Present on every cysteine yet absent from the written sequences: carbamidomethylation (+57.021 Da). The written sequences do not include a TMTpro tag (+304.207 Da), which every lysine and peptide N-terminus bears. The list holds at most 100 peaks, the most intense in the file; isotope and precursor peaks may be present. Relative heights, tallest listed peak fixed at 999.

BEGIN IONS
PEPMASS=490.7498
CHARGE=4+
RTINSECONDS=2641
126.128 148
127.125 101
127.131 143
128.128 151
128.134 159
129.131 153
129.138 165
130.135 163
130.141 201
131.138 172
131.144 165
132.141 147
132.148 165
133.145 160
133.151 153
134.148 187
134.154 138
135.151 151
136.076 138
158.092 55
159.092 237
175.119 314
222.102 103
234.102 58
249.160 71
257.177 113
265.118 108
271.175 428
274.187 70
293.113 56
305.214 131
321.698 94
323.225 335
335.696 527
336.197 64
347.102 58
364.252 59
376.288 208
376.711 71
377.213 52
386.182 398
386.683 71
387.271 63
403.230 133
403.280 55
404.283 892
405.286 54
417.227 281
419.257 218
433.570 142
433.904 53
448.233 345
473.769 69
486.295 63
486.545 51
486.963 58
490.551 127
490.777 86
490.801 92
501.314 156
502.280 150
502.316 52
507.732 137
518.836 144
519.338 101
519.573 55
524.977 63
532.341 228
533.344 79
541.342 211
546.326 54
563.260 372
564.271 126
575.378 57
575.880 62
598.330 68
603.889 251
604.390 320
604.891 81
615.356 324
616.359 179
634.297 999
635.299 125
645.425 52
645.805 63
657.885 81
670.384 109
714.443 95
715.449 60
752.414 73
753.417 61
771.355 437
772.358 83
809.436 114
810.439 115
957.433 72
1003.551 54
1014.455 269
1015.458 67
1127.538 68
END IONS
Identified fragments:
y1 +R 175.119
y3 +CI 448.233
y4 +D 563.260
y5 +A 634.297
y6 +H 771.355
y6++ 386.182
y7 +W 957.433
y8 +G 1014.455
y8++ 507.732
y9 +L 1127.538
y9++ 564.271
y10++ +Y 645.805
y12+++ +HE 519.573
b1 +V 404.283
b2 +H 541.342
b2++ 271.175
b3 +E 670.384
b3++ 335.696
b4++ +Y 417.227
b5++ +L 473.769
b6 +G 1003.551
b6++ 502.280
y1-NH3 158.092
a1 376.288
int. EY-CO 265.118
int. EY 293.113
int. ADC 347.102
imm Y 136.076
imm W 159.092
tag ion 305.214
tag reporter 126.128
tag reporter 127.125
tag reporter 127.131
tag reporter 128.128
tag reporter 128.134
tag reporter 129.131
tag reporter 129.138
tag reporter 130.135
tag reporter 130.141
tag reporter 131.138
tag reporter 131.144
tag reporter 132.141
tag reporter 132.148
tag reporter 133.145
tag reporter 133.151
tag reporter 134.148
tag reporter 134.154
tag reporter 135.151
b3++ isotope 336.197
y6++ isotope 386.683
b1 isotope 405.286
y5 isotope 635.299
y6 isotope 772.358
y8 isotope 1015.458
Call: VHEYLGWHADCIR
How sure: very high, 99%
Formula: C82[13C]7H131N23[15N]2O23S
Error: -2.3 ppm
Measured neutral mass: 1958.970 Da
Residues whose order the peaks leave open: C11-I12

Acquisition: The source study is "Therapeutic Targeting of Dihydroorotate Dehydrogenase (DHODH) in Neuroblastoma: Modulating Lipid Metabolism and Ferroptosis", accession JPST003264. Taxon: Homo sapiens. Recorded for this sample: strain: SK-N-BE(2)C; material: cells; medium: DMEM with 10% fetal bovine serum; mixed conditions: Regorafenib vs DMSO vehicle, DHODH shRNA knockdown vs LacZ control; fraction: fraction 7. Enzyme: trypsin. Spectra were acquired by HCD fragmentation; the instrument was Orbitrap Fusion Lumos.